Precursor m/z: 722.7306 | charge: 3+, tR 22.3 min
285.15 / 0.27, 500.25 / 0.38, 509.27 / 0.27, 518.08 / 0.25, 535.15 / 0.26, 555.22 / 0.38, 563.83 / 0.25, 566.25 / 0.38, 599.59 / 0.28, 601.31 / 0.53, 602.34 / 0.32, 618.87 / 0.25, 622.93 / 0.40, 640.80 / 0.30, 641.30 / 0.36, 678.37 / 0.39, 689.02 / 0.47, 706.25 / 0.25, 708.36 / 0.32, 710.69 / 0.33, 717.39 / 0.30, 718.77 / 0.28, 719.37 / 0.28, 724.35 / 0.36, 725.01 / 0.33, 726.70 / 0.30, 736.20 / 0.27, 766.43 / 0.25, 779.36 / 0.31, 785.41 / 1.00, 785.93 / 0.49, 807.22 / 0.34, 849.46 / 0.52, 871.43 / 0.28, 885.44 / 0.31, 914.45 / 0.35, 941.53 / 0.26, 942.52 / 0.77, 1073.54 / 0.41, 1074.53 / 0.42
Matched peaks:
b3: 285.15
y10^2: 601.31
y14^2: 785.41
y15^2: 849.46
y17^2: 941.53
y9: 1073.54
Best match: GQVLAKPGTIKPHTKFESEV (toss-up, 60%)

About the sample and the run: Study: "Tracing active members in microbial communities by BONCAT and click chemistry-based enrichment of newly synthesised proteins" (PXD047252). Species listed for the study: Saccharomyces cerevisiae and Escherichia coli str. K-12 substr. W3110. The sample: extract: newly synthesised protein eluate (amino acid-blocked streptavidin beads). Digest: trypsin. MS instrument: Bruker Daltonics timsTOF series.